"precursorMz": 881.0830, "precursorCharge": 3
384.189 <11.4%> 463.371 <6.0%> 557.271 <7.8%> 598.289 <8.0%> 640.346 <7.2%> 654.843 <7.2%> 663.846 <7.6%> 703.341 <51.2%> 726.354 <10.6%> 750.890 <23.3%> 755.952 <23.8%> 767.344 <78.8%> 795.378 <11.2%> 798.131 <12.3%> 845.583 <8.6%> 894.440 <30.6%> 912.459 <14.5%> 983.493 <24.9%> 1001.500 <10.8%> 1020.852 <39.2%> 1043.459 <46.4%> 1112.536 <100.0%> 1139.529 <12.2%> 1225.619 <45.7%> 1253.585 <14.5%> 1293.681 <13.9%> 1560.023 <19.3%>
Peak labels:
ion	m/z
y7	767.344
y9	1043.459
b6	726.354
b8	912.459
b9	983.493
b10	1112.536
b11	1225.619
b12 2+	663.846
y7-CH4SO	703.341
b7-H2O	795.378
b8-H2O	894.440
Leading candidate: AFHEQLSVAEITNSAFEPASM[Oxidation]M[Oxidation]AK
Assignment confidence: very likely
Mods: oxidation on M21 and oxidation on M22; Mass error: +2.7 ppm; Share of listed intensity explained: 65%; Cleavages seen: 8 of 23; Observed mass: 2640.227 Da; Order taken from the database: A1-L6, S7-V8, N13-A15, F16-E17, P18-K24

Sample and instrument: Sampled organism(s): Arabidopsis thaliana. Digestion enzyme: trypsin. Instrument of acquisition: Q Exactive.